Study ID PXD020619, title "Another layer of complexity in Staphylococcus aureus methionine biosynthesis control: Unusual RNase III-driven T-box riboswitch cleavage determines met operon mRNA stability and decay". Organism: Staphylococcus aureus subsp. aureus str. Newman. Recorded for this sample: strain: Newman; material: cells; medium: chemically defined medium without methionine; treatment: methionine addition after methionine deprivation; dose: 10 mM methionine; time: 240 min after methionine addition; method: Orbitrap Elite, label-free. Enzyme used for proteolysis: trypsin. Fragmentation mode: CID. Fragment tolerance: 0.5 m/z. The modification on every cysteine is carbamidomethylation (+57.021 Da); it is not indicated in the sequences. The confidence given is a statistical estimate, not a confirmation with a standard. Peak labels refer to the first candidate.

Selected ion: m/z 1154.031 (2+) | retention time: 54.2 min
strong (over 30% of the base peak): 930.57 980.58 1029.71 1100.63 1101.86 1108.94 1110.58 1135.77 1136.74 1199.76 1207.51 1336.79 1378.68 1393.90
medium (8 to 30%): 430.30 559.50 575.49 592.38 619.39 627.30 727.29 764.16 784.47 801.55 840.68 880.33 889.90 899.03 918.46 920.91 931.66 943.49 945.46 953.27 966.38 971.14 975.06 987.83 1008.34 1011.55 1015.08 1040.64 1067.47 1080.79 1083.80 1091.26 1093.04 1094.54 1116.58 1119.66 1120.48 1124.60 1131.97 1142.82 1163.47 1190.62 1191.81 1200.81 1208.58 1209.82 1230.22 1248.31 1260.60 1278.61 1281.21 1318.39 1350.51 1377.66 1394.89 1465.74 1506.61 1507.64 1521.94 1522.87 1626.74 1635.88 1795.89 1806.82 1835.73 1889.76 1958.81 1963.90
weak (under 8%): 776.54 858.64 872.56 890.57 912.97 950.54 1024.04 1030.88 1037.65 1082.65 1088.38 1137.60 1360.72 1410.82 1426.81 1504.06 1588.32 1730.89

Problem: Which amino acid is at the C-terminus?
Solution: Arginine [R].

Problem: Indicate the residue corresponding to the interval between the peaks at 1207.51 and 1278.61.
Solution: A gap of 71.10 fits alanine (A), residue mass 71.04.

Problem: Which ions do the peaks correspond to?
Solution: 559.50 [y5], 801.55 [y7 +QN], 930.57 [y8 +E], 1029.71 [y9 +V], 1100.63 [y10 +A], 1199.76 [y11 +V], 1336.79 [y12 +H], 1393.90 [y13 +G], 1521.94 [y15 +GA], 1635.88 [y16 +N], 1795.89 [y17 +C], 1207.51 [b11], 1278.61 [b12 +A], 1377.66 [b13 +V], 1506.61 [b14 +E], 784.47 [y7-NH3], 1082.65 [y10-H2O], 1504.06 [y15-H2O], 1260.60 [b12-H2O], 1360.72 [b13-NH3], 1730.89 [b16-H2O], 943.49 [a9], 931.66 [y8 13C], 1030.88 [y9 13C], 1200.81 [y11 13C], 1208.58 [b11 13C], 1394.89 [y13 13C], 1507.64 [b14 13C], 1522.87 [y15 13C]

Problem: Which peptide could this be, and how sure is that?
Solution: TCSYCNGAGHVAVEQNTILGR
How sure: near certain, 99%
Runners-up: none close

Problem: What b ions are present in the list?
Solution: b11, b12, b13 and b14.

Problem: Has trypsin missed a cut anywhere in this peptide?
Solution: Missed sites: 0.

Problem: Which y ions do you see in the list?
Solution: y5, y7, y8, y9, y10, y11, y12, y13, y15, y16 and y17.